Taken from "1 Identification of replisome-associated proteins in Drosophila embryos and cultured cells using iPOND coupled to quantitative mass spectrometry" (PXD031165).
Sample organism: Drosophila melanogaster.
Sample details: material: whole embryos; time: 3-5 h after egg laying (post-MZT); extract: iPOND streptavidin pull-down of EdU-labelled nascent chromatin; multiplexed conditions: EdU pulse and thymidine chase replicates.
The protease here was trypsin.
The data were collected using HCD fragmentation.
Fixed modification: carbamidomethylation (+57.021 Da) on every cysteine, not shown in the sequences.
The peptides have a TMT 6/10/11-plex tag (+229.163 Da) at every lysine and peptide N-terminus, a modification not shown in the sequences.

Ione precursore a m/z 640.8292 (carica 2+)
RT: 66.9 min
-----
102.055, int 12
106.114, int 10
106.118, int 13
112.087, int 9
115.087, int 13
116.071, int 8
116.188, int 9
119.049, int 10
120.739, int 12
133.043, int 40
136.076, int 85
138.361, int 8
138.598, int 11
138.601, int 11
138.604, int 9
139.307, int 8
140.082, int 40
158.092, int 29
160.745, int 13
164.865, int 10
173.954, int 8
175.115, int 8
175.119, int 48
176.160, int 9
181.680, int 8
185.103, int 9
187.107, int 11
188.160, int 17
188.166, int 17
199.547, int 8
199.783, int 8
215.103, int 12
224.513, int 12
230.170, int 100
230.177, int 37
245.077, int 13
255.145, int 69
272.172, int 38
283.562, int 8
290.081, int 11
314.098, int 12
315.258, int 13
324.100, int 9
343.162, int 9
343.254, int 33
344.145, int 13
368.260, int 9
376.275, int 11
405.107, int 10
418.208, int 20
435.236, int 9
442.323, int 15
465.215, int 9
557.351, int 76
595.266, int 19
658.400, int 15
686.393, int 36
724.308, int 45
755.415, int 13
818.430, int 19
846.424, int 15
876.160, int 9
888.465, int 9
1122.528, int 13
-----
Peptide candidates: {"LVDECYPR": "near certain"}
Monoisotopic mass: 1279.6434 Da
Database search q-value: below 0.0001
Residues the ladder does not order: none
What each peak is: 230.170 is cleaved tag, 136.076 is imm. Y, 557.351 is b(3), 255.145 is y(2)-NH3, 175.119 is y(1), 724.308 is y(5), 133.043 is imm. C(cam), 272.172 is y(2), 686.393 is b(4), 343.254 is b(1), 158.092 is y(1)-NH3, 418.208 is y(3)-NH3, 818.430 is a(5), 595.266 is y(4), 442.323 is b(2), 658.400 is a(4), 846.424 is b(5), 344.145 is internal-VDE, 245.077 is internal-DE, 315.258 is a(1), 215.103 is internal-VD, 102.055 is imm. E, 187.107 is internal-VD-CO, 290.081 is internal-EC, 405.107 is internal-DEC, 435.236 is y(3), 324.100 is internal-CY, 112.087 is imm. R-NH3